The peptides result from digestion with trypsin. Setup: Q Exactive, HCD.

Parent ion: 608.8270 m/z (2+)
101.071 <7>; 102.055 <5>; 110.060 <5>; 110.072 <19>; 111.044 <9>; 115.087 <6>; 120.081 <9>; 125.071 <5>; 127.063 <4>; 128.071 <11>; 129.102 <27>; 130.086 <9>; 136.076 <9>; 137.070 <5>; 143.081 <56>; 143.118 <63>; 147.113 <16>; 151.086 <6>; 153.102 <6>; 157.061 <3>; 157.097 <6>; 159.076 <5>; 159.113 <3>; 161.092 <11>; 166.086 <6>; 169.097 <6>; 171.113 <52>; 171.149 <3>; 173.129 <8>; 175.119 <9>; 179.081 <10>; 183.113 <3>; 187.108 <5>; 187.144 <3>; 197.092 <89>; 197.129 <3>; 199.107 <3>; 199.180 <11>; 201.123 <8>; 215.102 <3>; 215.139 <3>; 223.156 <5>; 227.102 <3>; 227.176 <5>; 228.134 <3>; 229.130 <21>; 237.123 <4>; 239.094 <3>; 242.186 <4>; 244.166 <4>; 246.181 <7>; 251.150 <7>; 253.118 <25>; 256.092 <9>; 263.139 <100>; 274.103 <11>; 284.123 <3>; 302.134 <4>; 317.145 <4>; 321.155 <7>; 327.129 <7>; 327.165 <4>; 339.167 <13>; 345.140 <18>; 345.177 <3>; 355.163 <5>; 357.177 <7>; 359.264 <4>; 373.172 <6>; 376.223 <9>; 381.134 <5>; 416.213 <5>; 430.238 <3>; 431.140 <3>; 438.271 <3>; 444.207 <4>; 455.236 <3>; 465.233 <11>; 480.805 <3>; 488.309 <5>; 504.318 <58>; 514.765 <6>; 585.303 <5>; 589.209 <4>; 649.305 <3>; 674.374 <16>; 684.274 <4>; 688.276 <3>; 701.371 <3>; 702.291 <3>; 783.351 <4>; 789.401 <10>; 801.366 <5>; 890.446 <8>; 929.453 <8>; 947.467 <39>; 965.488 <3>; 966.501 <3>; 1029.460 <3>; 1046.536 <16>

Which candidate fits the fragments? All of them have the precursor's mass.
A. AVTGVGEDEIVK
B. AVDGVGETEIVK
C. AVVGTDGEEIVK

Choice C (AVVGTDGEEIVK). Count of matched b and y ions: 7 for A, 6 for B and 10 for C.

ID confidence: 0.99
Labelled peaks: {"102.055": "immonium E", "129.102": "y1-H2O+", "130.086": "y1-NH3+", "143.118": "a2+", "147.113": "y1+", "153.102": "b2-H2O+", "171.113": "b2+", "242.186": "a3+", "246.181": "y2+", "256.092": "internal GTD-H2O", "274.103": "internal GTD", "359.264": "y3+", "373.172": "internal VGTD", "431.140": "internal DGEE", "465.233": "y9-H2O++", "488.309": "y4+", "514.765": "y10-H2O++", "674.374": "y6+", "789.401": "y7+", "890.446": "y8+", "929.453": "y9-H2O+", "947.467": "y9+", "1046.536": "y10+"}